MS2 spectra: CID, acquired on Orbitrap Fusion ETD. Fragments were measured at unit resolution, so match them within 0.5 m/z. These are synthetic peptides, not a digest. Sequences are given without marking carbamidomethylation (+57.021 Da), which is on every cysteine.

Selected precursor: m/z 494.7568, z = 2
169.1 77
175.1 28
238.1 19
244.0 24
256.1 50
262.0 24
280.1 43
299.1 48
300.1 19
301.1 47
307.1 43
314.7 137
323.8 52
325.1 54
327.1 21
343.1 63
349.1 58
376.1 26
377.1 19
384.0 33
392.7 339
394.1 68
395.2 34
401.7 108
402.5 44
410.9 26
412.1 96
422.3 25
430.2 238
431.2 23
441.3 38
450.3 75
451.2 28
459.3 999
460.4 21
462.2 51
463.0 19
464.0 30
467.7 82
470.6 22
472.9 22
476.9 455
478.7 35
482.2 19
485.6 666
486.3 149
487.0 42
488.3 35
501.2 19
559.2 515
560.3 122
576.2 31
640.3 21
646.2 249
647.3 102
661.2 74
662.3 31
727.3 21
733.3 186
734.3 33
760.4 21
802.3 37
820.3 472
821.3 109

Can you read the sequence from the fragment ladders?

Neutral precursor mass: 987.499 Da, from m/z 494.7568 at charge 2+.

From a start of water plus a proton (19.018), the y ions read from the C-terminal end:
y1 175.1: +156.1 = R
y2 262.0: +86.9 = S
y3 349.1: +87.1 = S
y4 462.2: +113.1 = L/I
y5 559.2: +97.0 = P
y6 646.2: +87.0 = S
y7 733.3: +87.1 = S
y8 820.3: +87.0 = S
From the last y ion to the whole peptide (MH+): 168.2 = a gap that could be A + P

For the b series, read from the N-terminus and start from a proton (1.007):
b2 169.1: +168.1 = a gap that could be A + P
b3 256.1: +87.0 = S
b4 343.1: +87.0 = S
b5 430.2: +87.1 = S
b7 640.3: +210.1 = a gap that could be L/I + P
b8 727.3: +87.0 = S
Remainder from the last b ion to MH+ minus water: 243.2 = a gap that could be D + K/Q, or E + N, or G + W, or R + S

That gives [gap 168.1]SSSPLSSR; these steps do not settle the rest. Mass does not tell L from I, so L stands for either.

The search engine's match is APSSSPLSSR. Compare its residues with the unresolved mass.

168.1 Da is AP, whose residues add up to 168.090.
The whole peptide comes to 987.499 Da, against 987.499 measured.

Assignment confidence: 99%
Peak assignments:
ion	m/z
y1	175.1
y2	262.0
y3	349.1
y4	462.2
y5	559.2
y6	646.2
y7	733.3
y8	820.3
y9++	459.3
b2	169.1
b3	256.1
b4	343.1
b5	430.2
b7	640.3
b8	727.3
y6-H2O++	314.7
y8-H2O	802.3
y8-H2O++	401.7
b3-H2O	238.1
b4-H2O	325.1
b5-H2O	412.1
parent-H2O++	485.6
b5 M+1	431.2
y4 M+1	463.0
y5 M+1	560.3
y6 M+1	647.3
y7 M+1	734.3
y8 M+1	821.3